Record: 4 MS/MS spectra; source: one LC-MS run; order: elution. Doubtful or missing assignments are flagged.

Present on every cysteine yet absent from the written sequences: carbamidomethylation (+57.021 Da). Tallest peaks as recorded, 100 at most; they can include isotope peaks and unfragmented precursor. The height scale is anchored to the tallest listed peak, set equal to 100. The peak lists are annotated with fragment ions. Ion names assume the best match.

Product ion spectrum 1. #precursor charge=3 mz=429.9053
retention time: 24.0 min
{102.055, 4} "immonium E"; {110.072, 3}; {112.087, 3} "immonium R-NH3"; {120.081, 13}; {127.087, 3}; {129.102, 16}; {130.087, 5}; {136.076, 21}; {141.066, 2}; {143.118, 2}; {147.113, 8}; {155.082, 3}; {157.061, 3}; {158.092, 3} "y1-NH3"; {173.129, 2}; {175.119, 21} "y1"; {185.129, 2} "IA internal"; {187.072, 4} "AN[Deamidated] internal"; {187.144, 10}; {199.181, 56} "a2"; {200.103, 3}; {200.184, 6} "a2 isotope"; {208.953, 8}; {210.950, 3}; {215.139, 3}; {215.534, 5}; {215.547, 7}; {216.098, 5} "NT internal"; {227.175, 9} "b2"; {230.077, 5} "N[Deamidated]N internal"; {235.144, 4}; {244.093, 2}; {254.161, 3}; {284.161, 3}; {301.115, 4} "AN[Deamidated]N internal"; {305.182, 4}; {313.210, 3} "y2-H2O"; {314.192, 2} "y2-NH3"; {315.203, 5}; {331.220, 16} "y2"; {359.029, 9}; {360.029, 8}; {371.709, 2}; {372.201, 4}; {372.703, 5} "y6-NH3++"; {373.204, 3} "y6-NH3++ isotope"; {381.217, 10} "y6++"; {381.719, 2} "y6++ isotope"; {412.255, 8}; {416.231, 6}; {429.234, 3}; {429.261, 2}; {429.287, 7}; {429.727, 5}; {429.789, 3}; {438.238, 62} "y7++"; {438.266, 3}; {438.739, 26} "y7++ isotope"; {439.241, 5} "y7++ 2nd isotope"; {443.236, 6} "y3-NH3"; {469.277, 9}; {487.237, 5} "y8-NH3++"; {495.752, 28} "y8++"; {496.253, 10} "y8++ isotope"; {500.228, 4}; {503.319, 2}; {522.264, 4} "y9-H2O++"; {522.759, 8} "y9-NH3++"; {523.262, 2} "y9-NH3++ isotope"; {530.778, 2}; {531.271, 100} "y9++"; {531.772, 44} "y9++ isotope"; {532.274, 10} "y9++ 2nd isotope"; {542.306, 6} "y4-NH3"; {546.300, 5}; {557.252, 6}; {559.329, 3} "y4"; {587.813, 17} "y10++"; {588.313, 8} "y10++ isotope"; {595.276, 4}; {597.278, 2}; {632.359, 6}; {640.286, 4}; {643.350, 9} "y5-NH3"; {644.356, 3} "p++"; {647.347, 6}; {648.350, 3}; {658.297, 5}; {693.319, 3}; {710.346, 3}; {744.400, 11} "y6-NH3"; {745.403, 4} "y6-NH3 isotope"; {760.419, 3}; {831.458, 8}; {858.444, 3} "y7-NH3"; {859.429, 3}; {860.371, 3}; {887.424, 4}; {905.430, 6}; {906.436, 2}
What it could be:
#1 LIAN[Deamidated]NTTVERR (90%)
#2 LIANN[Deamidated]TTVERR (10%)
The doubt is over which residue is modified.

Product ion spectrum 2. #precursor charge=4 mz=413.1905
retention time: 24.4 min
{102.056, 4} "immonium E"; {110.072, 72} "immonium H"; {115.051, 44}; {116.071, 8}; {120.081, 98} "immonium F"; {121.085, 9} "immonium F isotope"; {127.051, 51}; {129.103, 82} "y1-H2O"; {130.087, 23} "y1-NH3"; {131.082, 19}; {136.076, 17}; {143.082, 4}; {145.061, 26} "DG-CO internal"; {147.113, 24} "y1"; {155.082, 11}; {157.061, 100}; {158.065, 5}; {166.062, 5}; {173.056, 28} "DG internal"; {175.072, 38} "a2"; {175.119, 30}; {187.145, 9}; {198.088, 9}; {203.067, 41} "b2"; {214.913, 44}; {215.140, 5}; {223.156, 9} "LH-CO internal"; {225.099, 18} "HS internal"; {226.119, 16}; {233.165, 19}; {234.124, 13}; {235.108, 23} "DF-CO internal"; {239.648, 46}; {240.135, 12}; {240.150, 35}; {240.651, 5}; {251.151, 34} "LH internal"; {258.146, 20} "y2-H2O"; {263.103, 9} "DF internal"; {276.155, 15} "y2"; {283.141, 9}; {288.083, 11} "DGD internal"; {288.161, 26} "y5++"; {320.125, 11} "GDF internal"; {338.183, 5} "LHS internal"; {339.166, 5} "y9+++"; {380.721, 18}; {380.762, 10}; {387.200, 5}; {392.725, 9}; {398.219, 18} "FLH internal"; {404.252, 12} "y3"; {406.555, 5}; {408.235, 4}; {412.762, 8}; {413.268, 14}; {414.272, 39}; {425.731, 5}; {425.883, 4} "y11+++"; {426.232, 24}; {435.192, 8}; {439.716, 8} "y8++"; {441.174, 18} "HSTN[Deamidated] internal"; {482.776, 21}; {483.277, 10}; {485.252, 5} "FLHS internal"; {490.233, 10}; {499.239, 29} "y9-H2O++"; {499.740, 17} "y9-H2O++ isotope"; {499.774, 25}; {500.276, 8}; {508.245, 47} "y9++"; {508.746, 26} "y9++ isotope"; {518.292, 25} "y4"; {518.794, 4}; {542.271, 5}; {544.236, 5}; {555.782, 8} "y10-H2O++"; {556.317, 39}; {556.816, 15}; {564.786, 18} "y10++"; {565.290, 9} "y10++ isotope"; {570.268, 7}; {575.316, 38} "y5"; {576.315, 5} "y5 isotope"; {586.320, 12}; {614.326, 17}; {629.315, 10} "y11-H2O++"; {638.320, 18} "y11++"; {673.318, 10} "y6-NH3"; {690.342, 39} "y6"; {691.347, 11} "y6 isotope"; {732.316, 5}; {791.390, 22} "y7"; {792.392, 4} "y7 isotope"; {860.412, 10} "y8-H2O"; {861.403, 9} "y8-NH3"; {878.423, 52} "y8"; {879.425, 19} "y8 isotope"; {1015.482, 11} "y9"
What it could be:
#1 SDGDFLHSTN[Deamidated]GNKEK (99%)

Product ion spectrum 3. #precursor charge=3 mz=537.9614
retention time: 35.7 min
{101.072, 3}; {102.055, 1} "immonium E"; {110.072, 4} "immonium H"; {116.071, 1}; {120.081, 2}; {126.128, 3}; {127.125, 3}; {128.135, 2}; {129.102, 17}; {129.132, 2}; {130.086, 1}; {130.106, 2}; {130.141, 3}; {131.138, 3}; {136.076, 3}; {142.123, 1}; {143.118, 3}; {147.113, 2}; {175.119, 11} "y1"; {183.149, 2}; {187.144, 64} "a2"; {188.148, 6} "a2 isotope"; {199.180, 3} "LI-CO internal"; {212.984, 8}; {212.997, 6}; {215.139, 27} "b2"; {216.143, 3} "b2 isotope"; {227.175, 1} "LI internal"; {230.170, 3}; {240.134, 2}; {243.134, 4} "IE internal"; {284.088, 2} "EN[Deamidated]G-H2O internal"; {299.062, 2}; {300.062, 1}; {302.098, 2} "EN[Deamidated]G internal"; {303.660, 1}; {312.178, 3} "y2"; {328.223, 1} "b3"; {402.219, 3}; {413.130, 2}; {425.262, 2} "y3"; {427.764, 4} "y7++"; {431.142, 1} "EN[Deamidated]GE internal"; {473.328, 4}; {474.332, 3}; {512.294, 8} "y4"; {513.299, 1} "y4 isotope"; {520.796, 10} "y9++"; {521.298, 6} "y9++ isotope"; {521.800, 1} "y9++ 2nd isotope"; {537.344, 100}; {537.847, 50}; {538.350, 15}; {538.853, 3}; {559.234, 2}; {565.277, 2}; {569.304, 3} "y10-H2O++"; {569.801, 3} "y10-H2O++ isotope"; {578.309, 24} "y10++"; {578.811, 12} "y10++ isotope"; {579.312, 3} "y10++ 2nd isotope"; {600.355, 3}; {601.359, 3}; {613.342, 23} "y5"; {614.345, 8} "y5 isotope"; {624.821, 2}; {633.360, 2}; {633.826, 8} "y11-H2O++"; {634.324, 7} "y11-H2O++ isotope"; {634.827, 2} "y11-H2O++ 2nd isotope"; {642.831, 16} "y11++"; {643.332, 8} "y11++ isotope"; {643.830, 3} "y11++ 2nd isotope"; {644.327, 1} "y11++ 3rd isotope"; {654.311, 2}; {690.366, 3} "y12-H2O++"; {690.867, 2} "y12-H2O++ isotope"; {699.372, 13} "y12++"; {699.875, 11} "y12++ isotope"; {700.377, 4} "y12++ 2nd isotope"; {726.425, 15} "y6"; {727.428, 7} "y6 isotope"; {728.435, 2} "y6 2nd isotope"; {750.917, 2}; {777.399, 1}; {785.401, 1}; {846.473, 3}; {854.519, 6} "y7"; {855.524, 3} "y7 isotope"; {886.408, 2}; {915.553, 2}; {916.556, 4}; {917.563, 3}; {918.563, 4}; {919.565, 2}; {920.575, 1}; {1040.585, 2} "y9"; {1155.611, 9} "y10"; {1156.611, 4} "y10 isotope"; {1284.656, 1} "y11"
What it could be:
#1 TLIEN[Deamidated]GEKITSLHR (99%)

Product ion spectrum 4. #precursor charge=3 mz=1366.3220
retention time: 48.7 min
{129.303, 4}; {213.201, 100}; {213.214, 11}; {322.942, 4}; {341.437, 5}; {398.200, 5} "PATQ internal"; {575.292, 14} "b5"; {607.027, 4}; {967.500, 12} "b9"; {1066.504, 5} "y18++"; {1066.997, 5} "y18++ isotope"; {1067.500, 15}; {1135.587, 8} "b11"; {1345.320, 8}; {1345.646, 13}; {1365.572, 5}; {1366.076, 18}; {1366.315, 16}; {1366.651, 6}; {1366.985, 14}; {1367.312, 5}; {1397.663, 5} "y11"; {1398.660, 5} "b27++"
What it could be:
#1 RPSYAPPPTPAPATQM[Oxidation]PSTPGFVGYNPYSHLAYNNYR picked at isotope +1 (50%)
#2 RPSYAPPPTPAPATQMPSTP[Oxidation]GFVGYNPYSHLAYNNYR picked at isotope +1 (5%)
The doubt is over which residue is modified.

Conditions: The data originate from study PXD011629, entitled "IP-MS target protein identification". Antibody cross-linked to CNBr-activated Sepharose 4B, pull-down from membrane or nuclear extracts; target band excised from Coomassie-stained SDS-PAGE, in-gel digested; LC-MS/MS on Q Exactive or LTQ Orbitrap Velos. Conditions of this sample: material: SDS-PAGE gel band of immunoprecipitate; treatment: immunoprecipitation with monoclonal antibody; extract: antibody pull-down, in-gel digest. Proteins were cut into peptides with trypsin. Ion dissociation was performed by HCD.